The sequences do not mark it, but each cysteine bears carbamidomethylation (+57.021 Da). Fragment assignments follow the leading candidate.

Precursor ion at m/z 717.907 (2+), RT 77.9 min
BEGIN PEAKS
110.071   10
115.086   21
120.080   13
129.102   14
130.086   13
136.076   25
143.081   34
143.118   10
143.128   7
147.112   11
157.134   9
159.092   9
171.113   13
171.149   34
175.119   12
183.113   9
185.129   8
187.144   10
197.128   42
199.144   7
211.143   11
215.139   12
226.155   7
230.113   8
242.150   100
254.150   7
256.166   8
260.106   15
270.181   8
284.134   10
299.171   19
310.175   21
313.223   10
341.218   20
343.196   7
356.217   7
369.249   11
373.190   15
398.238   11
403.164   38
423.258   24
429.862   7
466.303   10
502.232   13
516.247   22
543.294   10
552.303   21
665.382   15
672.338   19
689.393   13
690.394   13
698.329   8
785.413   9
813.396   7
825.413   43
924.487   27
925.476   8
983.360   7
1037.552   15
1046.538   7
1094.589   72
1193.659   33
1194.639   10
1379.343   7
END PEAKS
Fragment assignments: y1 (147.112), y2 (310.175), y3 (423.258), y4 (552.303), y5 (665.382), y6 (825.413), y7 (924.487), y9 (1094.589), y10 (1193.659), b2 (143.081), b3 (242.150), b4 (341.218), b5 (398.238), y1-H2O (129.102), y1-NH3 (130.086), a2 (115.086), a4 (313.223), internal-AV-CO (143.118), internal-AV (171.113), internal-VV-CO (171.149), internal-VV (199.144), internal-VVG (256.166), internal-VC (260.106), internal-AVV (270.181), internal-LEL (356.217), internal-VVGL (369.249), internal-LVC (373.190), internal-CLE (403.164), internal-VCLE (502.232), internal-CLEL (516.247), Y immonium (136.076)
ID: AAVVGLVCLELYK
ID confidence: high, 99%
Other candidates: none in contention
Modified residues: only the fixed ones | Cleavages seen: 11 of 12

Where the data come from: The biological material was derived from Homo sapiens. The peptide ions were fragmented by HCD.